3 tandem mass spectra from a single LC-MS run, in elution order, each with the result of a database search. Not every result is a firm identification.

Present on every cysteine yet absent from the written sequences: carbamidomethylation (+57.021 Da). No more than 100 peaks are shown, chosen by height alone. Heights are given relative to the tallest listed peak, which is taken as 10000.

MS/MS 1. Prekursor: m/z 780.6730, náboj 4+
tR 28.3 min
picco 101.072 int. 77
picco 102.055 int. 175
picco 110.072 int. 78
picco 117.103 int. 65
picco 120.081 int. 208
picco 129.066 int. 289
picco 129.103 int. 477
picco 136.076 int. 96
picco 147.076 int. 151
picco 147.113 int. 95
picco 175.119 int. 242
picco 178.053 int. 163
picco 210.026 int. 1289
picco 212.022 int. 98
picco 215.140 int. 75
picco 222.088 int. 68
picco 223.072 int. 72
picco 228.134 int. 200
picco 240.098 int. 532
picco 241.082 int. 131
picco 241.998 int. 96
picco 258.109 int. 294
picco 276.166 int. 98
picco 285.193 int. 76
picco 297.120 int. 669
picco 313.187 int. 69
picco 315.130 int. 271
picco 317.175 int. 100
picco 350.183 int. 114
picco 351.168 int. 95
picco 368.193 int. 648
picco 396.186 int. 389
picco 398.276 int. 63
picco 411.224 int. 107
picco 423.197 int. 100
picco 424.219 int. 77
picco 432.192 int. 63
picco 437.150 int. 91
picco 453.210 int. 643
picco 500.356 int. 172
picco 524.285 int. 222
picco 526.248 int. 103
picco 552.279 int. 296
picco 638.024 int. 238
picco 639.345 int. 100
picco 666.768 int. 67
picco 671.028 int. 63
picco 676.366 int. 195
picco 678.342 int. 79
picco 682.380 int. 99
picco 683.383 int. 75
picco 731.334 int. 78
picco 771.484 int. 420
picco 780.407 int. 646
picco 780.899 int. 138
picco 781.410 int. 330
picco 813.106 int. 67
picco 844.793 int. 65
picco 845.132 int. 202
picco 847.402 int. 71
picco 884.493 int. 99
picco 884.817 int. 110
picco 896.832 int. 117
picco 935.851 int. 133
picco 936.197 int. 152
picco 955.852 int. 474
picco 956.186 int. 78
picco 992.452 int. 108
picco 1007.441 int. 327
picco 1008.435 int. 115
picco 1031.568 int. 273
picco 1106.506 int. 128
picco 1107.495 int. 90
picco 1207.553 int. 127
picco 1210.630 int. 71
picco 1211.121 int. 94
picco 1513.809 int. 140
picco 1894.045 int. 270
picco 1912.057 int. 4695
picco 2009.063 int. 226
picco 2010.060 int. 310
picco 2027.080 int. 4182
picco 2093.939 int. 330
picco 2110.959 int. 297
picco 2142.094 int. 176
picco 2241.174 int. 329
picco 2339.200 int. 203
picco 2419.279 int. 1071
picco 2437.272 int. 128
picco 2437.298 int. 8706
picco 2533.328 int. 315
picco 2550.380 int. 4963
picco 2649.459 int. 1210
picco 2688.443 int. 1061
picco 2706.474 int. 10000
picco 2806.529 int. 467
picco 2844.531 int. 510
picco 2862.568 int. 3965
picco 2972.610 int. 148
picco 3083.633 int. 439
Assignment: no peptide assigned

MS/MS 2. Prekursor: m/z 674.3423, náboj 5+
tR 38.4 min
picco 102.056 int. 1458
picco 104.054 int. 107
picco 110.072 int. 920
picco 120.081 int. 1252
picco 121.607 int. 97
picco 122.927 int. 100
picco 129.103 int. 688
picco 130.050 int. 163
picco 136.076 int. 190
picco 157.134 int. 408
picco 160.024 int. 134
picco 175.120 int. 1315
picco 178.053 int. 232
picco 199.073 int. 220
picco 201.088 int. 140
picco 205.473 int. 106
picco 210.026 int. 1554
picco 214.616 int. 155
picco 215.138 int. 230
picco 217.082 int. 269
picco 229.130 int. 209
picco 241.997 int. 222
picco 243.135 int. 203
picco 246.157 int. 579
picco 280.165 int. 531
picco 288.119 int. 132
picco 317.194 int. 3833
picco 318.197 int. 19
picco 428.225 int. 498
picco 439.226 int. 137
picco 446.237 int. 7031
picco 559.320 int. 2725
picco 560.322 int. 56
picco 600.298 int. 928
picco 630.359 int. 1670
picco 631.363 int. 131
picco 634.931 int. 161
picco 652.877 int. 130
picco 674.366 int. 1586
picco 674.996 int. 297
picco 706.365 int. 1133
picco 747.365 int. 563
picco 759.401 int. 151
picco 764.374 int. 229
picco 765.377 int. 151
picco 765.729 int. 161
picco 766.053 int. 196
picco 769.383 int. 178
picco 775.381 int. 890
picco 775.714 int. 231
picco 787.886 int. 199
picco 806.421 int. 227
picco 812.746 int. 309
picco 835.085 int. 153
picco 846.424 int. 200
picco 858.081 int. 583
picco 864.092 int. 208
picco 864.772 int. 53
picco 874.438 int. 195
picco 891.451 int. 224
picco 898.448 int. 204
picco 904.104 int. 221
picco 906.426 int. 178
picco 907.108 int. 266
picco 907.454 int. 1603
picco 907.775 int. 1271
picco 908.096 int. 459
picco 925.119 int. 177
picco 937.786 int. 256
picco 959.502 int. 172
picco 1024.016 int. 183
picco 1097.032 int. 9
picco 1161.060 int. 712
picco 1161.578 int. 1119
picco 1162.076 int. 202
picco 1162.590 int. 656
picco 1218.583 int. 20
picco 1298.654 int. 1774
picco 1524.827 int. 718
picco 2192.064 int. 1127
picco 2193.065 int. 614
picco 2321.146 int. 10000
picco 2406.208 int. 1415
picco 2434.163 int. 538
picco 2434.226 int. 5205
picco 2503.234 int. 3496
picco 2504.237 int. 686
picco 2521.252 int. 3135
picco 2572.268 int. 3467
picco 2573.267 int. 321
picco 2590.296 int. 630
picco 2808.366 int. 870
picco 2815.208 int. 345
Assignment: KAGVDEFPFVAHLLSWEHEQISSEALEAAR at M+1, 99%
Modified residues: none
Monoisotopic mass: 3365.6681 Da
Bonds covered: 18 of 29
Taxon: Acanthamoeba castellanii
Order taken from the database: K1-E6, P8-A11, W16-E19
Matched peaks: {"102.056": "imm E", "110.072": "imm H", "120.081": "imm F", "175.120": "y1", "199.073": "int. SE-H2O", "201.088": "int. EA", "214.616": "y4-H2O++", "215.138": "int. LE-CO", "217.082": "int. SE", "229.130": "y2-NH3", "243.135": "int. LE", "246.157": "y2", "280.165": "y5++", "288.119": "int. SEA", "317.194": "y3", "318.197": "y3 isotope", "428.225": "y4-H2O", "446.237": "y4", "559.320": "y5", "560.322": "y5 isotope", "600.298": "b6", "630.359": "y6", "631.363": "y6 isotope", "706.365": "b13++", "747.365": "b7", "759.401": "y7", "806.421": "b15++", "846.424": "y8", "1024.016": "b18-NH3++", "1097.032": "b19++", "1161.060": "b20++", "1161.578": "b11", "1162.590": "b11 isotope", "1298.654": "b12", "1524.827": "b14", "2321.146": "b20", "2434.226": "b21", "2503.234": "b22-H2O", "2504.237": "b22-H2O isotope", "2521.252": "b22", "2590.296": "b23-H2O", "2808.366": "b25"}

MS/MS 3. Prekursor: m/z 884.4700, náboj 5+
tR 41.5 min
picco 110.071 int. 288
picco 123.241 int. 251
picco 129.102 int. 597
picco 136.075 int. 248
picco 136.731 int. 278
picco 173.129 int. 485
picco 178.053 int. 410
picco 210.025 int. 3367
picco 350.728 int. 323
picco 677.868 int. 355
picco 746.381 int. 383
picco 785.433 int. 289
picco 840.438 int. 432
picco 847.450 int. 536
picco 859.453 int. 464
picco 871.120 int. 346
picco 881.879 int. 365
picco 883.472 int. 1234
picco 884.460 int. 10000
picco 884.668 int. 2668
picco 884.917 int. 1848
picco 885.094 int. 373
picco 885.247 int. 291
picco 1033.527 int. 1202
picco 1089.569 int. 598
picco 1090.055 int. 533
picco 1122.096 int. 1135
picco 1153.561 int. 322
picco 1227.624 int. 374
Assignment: IREAYLHPQFVTDVTKPMLIEEIIDQEVLHLSGGELQR at M+1, 55%; else none of these, 45%
Matched peaks: {"110.071": "imm H", "136.075": "imm Y", "677.868": "b11++", "746.381": "y7", "840.438": "y22+++", "847.450": "y15++", "859.453": "y8", "871.120": "b22+++", "1089.569": "y19++"}

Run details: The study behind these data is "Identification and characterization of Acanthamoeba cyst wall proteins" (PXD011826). Material from Acanthamoeba castellanii str. Neff was analysed. Experimental condition: strain: Neff; material: purified mature cyst walls. Proteins were cut into peptides with trypsin.